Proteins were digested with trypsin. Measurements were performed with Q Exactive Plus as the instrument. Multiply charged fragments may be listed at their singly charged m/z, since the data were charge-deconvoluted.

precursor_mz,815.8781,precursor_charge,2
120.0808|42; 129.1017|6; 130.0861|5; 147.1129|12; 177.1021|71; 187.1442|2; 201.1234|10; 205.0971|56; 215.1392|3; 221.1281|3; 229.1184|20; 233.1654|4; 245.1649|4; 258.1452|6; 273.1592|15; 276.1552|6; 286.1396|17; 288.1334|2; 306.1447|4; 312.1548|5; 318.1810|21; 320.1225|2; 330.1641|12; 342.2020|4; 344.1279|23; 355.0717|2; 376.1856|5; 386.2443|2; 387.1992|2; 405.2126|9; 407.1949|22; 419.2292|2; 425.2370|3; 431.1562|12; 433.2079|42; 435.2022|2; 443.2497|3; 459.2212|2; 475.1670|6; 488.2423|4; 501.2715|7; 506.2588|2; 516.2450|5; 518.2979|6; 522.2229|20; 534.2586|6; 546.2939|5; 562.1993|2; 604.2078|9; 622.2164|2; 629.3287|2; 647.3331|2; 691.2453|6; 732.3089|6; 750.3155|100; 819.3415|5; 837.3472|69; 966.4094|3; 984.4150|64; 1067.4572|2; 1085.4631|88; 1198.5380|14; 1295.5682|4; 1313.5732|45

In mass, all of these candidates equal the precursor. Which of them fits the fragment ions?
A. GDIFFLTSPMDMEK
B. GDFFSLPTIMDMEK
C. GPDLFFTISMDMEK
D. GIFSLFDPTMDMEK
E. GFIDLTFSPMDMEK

E, which is GFIDLTFSPMDMEK. Matched b and y ions per candidate: 9 for A, 5 for B, 4 for C, 9 for D and 15 for E.

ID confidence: 99%
Fragment ions: 147.1129 -> y1, 276.1552 -> y2, 407.1949 -> y3, 522.2229 -> y4, 750.3155 -> y6, 837.3472 -> y7, 984.4150 -> y8, 1085.4631 -> y9, 1198.5380 -> y10, 1313.5732 -> y11, 205.0971 -> b2, 318.1810 -> b3, 433.2079 -> b4, 546.2939 -> b5, 647.3331 -> b6, 129.1017 -> y1-H2O, 130.0861 -> y1-NH3, 258.1452 -> y2-H2O, 732.3089 -> y6-H2O, 819.3415 -> y7-H2O, 966.4094 -> y8-H2O, 1067.4572 -> y9-H2O, 1295.5682 -> y11-H2O, 629.3287 -> b6-H2O, 177.1021 -> a2, 405.2126 -> a4, 518.2979 -> a5, 187.1442 -> int(LT-CO), 201.1234 -> int(ID-CO), 215.1392 -> int(LT), 229.1184 -> int(ID), 312.1548 -> int(DLT-H2O), 330.1641 -> int(DLT), 342.2020 -> int(IDL), 344.1279 -> int(PMD), 376.1856 -> int(FID), 431.1562 -> int(SPMD), 443.2497 -> int(IDLT), 475.1670 -> int(PMDM), 604.2078 -> int(PMDME), 120.0808 -> Imm-F